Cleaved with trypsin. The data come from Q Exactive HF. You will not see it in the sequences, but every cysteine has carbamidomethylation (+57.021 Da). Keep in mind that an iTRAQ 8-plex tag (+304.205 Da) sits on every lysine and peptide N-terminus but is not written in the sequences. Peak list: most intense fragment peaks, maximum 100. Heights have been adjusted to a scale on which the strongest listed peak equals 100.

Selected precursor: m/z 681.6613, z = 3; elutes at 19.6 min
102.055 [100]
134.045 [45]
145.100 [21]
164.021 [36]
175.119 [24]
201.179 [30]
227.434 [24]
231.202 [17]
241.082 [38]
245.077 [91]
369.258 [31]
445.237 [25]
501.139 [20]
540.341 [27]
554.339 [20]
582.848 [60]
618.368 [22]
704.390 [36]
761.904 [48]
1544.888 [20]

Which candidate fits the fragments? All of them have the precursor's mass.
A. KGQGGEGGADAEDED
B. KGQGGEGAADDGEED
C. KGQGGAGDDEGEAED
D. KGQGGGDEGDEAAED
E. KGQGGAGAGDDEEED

E: KGQGGAGAGDDEEED.

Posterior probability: 99%
Annotated peaks:
m/z 134.045: y_1
m/z 369.258: b_1++
m/z 554.339: b_6++
m/z 582.848: b_7++
m/z 618.368: b_8++
m/z 704.390: b_10++
m/z 761.904: b_11++
m/z 245.077: y_2-H2O
m/z 102.055: E immonium